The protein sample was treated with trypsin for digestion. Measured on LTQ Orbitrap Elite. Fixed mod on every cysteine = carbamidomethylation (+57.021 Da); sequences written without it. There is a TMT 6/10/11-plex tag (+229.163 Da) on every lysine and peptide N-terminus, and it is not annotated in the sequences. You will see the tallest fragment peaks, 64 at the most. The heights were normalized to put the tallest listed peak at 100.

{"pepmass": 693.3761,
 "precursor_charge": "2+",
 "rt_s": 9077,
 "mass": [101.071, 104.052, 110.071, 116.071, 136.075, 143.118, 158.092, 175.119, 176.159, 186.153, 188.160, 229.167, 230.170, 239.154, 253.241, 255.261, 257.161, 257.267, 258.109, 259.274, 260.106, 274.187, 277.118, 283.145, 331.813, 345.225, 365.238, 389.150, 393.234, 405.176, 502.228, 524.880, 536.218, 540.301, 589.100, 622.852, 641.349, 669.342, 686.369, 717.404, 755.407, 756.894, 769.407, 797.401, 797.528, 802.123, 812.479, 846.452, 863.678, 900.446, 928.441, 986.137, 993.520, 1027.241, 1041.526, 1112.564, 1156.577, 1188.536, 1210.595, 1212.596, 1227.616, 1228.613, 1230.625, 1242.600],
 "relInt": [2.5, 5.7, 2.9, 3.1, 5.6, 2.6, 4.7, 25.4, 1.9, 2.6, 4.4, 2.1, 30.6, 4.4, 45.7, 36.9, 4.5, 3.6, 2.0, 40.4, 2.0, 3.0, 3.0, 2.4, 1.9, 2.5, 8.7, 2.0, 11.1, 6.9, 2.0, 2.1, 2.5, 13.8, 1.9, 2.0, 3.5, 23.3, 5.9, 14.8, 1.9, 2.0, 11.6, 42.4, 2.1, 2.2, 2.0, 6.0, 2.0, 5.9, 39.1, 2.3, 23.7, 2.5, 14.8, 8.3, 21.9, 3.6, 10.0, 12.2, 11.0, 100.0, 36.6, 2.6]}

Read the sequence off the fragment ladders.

Precursor m/z 693.3761 at 2+ works out to 1384.738 Da neutral mass.

The y series is read from the C-terminus and starts from water plus a proton (19.018):
y1 175.119: +156.101 = R
y2 274.187: +99.068 = V
y3 345.225: +71.038 = A
y ion 717.404: +372.179 = a gap of unknown composition
y ion 846.452: +129.048 = E
y ion 993.520: +147.068 = F
From the end of the y ladder to the whole peptide (MH+): 392.22 = Y with the terminal +229.16

b ladder, starting at 1.007 for a proton, read from the N-terminus:
b1 393.234: +392.227 = Y with the terminal +229.16
b2 540.301: +147.067 = F
b3 669.342: +129.041 = E
b4 797.401: +128.059 = Q
b5 928.441: +131.040 = M
b6 1041.526: +113.085 = L/I
b7 1112.564: +71.038 = A
Subtracting water and the last b ion from MH+: 255.17 = tentatively R + V, order unknown

The matched sequence, YFEQMLAVR, has a theoretical mass of 1384.738 Da. Telling L from I takes more than these masses.

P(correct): 99%
What each peak is:
mz,ion
101.071,immonium Q
104.052,immonium M
136.075,immonium Y
158.092,y1-NH3
175.119,y1
230.170,intact tag
257.161,y2-NH3
274.187,y2
345.225,y3
365.238,a1
389.150,int. EQM
393.234,b1
405.176,int. FEQ
536.218,int. FEQM
540.301,b2
641.349,a3
669.342,b3
717.404,y6
769.407,a4
797.401,b4
846.452,y7
900.446,a5
928.441,b5
993.520,y8
1041.526,b6
1112.564,b7